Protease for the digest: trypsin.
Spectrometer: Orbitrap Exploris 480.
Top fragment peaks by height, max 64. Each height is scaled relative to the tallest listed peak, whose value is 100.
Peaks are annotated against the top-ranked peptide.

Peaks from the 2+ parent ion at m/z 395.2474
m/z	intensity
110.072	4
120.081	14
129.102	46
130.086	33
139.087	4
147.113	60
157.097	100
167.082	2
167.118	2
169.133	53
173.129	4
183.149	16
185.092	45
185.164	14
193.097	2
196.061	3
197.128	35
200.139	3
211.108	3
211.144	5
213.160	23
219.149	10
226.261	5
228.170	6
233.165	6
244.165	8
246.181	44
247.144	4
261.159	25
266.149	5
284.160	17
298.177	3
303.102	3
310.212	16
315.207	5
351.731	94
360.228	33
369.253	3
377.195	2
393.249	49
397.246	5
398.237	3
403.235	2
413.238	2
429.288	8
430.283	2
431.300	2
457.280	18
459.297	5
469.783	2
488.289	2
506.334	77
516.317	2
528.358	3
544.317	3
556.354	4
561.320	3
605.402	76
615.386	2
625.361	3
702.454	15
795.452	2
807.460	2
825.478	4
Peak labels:
mz,ion
120.081,F immonium
129.102,y1-18
130.086,y1-17
147.113,y1
157.097,a2
167.082,b2-18
169.133,PV-28 internal
185.092,b2
185.164,VI-28 internal
197.128,PV internal
213.160,VI internal
219.149,FV-28 internal
228.170,y2-18
233.165,IF-28 internal
246.181,y2
247.144,FV internal
261.159,IF internal
266.149,b3-18
284.160,b3
310.212,PVI internal
351.731,y6(2+)
360.228,VIF internal
369.253,a4
393.249,y3
397.246,b4
457.280,PVIF internal
459.297,VIFV internal
506.334,y4
516.317,a5
544.317,b5
556.354,PVIFV internal
605.402,y5
702.454,y6
Plausible peptides:
- SPVIFVK, confident, 99%
Formula: C39H64N8O9
Monoisotopic mass: 788.4796 Da
Mass error: +0.8 ppm
Intensity explained: 89%
Backbone bonds with an ion: 6 of 6
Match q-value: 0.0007